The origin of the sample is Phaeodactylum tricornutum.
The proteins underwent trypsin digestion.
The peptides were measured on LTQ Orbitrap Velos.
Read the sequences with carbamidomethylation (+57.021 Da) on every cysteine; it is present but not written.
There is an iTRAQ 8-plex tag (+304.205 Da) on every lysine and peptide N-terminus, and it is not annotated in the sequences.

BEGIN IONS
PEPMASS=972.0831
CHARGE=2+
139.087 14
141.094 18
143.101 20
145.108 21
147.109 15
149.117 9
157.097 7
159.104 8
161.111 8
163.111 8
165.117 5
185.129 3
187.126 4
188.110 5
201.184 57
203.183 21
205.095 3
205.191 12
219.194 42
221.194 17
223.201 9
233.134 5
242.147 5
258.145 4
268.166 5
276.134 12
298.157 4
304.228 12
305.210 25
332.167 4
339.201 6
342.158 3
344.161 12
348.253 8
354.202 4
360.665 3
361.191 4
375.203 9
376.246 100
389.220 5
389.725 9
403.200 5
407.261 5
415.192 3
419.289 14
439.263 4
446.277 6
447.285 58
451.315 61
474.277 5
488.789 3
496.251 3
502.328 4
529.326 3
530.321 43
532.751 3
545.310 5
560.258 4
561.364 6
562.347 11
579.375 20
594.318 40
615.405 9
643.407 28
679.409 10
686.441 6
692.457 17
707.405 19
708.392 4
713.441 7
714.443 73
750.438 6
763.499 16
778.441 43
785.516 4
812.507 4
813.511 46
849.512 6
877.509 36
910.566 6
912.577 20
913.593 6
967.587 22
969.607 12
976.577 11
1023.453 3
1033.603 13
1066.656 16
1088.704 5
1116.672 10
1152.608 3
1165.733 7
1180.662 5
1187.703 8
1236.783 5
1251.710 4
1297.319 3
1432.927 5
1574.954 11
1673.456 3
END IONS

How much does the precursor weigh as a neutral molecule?
Mass (neutral) 1942.152 Da, computed as (m/z − 1.00728) × 2.

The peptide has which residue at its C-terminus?
Lysine, K.

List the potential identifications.
1. AAM[+15.9949]LAVVGFALQK - 0.99

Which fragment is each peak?
- 376.246: b1
- 714.443: b5-64
- 451.315: y1
- 447.285: b2
- 813.511: b6-64
- 530.321: b3-64
- 778.441: b5
- 594.318: b3
- 877.509: b6
- 643.407: b4-64
- 305.210: whole tag
- 967.587: y6
- 912.577: b7-64
- 579.375: y2
- 707.405: b4
- 692.457: y3
- 1066.656: y7
- 763.499: y4
- 419.289: a2
- 1033.603: b8
- 969.607: b8-64
- 276.134: internal GFA
- 976.577: b7
- 562.347: y2-17
- 1116.672: b9-64
- 679.409: a4
- 375.203: internal VGFA
- 348.253: a1
- 1187.703: b10-64
- 1165.733: y8
- 910.566: y5
- 849.512: a6
- 561.364: y2-18
- 389.220: internal GFAL
- 1180.662: b9
- 403.200: internal AM[+15.9949]LA
- 1251.710: b10